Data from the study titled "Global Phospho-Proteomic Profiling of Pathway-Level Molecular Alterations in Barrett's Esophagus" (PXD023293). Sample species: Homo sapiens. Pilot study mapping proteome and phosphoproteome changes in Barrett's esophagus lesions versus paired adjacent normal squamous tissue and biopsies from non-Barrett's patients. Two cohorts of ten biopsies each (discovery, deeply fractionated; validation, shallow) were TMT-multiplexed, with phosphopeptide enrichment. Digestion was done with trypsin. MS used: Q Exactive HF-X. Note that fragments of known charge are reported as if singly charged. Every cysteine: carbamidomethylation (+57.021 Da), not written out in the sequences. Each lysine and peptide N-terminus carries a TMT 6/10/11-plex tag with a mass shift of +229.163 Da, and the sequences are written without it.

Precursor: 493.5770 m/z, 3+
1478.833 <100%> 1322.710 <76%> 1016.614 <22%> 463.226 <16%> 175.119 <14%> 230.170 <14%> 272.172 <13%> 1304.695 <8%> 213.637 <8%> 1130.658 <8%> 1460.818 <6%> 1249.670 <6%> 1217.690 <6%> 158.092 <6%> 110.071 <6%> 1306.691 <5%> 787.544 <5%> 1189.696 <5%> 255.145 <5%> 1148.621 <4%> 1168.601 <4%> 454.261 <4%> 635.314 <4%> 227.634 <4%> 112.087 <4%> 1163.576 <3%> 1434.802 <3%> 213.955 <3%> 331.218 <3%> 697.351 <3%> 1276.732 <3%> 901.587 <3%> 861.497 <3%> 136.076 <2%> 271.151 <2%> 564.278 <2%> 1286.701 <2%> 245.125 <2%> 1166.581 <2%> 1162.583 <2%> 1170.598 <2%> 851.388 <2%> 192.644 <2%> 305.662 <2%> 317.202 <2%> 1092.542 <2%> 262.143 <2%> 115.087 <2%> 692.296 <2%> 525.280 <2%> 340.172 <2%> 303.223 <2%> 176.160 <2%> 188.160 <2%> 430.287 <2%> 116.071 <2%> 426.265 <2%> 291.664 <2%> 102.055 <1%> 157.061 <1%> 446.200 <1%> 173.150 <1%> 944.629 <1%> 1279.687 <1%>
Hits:
1. SHSSSEAYEPR: 0.90
Elemental formula: C59[13C]4H96N17[15N]O23; Theoretical neutral mass: 1477.7000 Da; Precursor error: +6.2 ppm; Explained intensity: 22%; Bond coverage: 8 of 10; Protein's organism: Homo sapiens; Observed mass: 1477.709 Da; Residues the ladder does not order: S5-E6, Y8-E9
Peaks accounted for: 175.119 (y1 +R), 272.172 (y2 +P), 564.278 (y4 +YE), 635.314 (y5 +A), 851.388 (y7 +SE), 317.202 (b1 +S), 454.261 (b2 +H), 227.634 (b2(2+)), 271.151 (b3(2+) +S), 158.092 (y1-NH3), 255.145 (y2-NH3), 262.143 (b3-H2O(2+)), 305.662 (b4-H2O(2+)), 697.351 (b5-H2O), 426.265 (a2), 102.055 (E immonium), 110.071 (H immonium), 112.087 (R-NH3 immonium), 136.076 (Y immonium), 230.170 (tag ion)